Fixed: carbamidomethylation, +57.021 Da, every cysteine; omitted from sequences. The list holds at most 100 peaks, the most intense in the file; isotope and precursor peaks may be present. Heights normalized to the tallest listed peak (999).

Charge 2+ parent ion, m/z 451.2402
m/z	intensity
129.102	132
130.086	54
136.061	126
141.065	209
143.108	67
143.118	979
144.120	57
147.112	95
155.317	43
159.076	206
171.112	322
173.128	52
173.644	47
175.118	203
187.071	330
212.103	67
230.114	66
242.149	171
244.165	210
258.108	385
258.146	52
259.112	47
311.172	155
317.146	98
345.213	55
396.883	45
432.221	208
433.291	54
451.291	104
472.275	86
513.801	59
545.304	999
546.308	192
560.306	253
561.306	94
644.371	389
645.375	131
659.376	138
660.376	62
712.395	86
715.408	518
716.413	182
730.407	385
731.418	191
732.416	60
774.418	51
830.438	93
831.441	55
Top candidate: ADAVLQER
Est. probability: 0.99
Chemical formula: C37H64N12O14 | Calculated monoisotopic mass: 900.4665 Da | Backbone bonds with an ion: 6 of 7 | Precursor neutral mass: 900.466 Da | Order taken from the database: Q6-E7
Interpreted peaks:
| m/z | ion |
|---|---|
| 143.118 | internal-AV-CO |
| 144.120 | internal-AV-CO 13C |
| 159.076 | a2 |
| 171.112 | internal-AV |
| 175.118 | y1 |
| 187.071 | b2 |
| 230.114 | a3 |
| 242.149 | internal-LQ |
| 258.108 | b3 |
| 259.112 | b3 13C |
| 432.221 | y3 |
| 545.304 | y4 |
| 546.308 | y4 13C |
| 644.371 | y5 |
| 645.375 | y5 13C |
| 715.408 | y6 |
| 716.413 | y6 13C |
| 830.438 | y7 |
| 831.441 | y7 13C |

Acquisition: The proteins underwent trypsin digestion. The peptide ions were fragmented by HCD; the mass spectrometer was Q Exactive HF.